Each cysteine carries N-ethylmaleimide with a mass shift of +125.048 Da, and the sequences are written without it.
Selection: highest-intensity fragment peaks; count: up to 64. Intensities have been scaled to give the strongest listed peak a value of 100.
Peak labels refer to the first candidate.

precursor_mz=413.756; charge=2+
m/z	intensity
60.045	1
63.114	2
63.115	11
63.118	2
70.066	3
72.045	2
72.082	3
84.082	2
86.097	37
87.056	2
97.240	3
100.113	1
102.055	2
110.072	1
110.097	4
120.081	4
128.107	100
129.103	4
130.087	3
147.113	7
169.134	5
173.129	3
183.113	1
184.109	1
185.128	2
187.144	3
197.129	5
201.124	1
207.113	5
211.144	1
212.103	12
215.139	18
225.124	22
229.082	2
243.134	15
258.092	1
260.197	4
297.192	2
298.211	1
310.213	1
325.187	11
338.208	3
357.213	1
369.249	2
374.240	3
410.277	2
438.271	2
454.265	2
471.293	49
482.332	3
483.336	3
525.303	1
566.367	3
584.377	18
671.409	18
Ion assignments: Imm-S = 60.045 | Imm-P = 70.066 | Imm-K-NH3 = 84.082 | Imm-L/I = 86.097 | Imm-N = 87.056 | a1 = 128.107 | y1-H2O = 129.103 | y1-NH3 = 130.087 | y1 = 147.113 | int SL-CO = 173.129 | int SL-H2O = 183.113 | int PN-CO = 184.109 | int SL = 201.124 | int LP = 211.144 | int PN = 212.103 | a2 = 215.139 | b2-H2O = 225.124 | b2 = 243.134 | y2 = 260.197 | int LPN = 325.187 | b3-H2O = 338.208 | y3-NH3 = 357.213 | y3 = 374.240 | int LPNI = 438.271 | y4-NH3 = 454.265 | y4 = 471.293 | y5 = 584.377 | y6 = 671.409
Best hit: (+42.01)-LSLPNIK
Assignment confidence: strong, 85%
PTMs: acetylation on the N-terminus | Intensity explained: 82% | Backbone bonds with an ion: 6 of 6 | Observed mass: 825.497 Da | Order taken from the database: none

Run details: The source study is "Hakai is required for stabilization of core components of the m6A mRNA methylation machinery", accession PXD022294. The sample originates from Drosophila melanogaster. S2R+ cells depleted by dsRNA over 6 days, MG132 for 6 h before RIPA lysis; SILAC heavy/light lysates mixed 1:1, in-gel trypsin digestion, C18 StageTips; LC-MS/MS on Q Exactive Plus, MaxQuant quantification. Experimental condition: strain: S2R+; material: cells; silac mix: Hakai knockdown (heavy) vs lacZ control knockdown (light), forward. The peptides come from proteins digested with trypsin. These are HCD spectra acquired on Q Exactive Plus.